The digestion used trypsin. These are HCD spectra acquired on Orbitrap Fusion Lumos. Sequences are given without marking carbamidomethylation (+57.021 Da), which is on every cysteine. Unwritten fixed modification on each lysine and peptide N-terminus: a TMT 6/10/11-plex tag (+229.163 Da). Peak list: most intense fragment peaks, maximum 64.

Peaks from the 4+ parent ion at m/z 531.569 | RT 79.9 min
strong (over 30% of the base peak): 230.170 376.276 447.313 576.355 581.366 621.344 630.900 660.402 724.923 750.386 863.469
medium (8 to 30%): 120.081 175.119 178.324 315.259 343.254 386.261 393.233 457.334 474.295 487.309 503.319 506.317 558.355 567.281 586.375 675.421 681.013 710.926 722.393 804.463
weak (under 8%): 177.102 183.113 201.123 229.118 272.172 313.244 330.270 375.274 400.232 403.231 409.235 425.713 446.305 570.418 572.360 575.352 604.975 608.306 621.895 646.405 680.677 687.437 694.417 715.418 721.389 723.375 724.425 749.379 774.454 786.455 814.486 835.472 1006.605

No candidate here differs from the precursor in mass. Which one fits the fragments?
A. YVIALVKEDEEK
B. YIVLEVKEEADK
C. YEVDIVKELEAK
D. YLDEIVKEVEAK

Candidate D: YLDEIVKEVEAK. How many b and y ions match? 4 for A, 3 for B, 6 for C and 16 for D.

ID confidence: 0.99
Fragment annotation:
internal LD-CO	201.12
internal LD	229.12
tag ion	230.17
y1	376.28
b1	393.23
y2	447.31
internal VK	457.33
internal KE	487.31
b2	506.32
internal IVK	570.42
y6-H2O²⁺	572.36
y3	576.36
y6²⁺	581.37
internal VKE	586.38
b3	621.34
y7-H2O²⁺	621.90
y7²⁺	630.90
b7²⁺	660.40
y4	675.42
y8²⁺	687.44
internal KEVE	715.42
a4	722.39
b8²⁺	724.92
b4	750.39
b9²⁺	774.45
y5-H2O	786.46
y5	804.46
a5	835.47
b5	863.47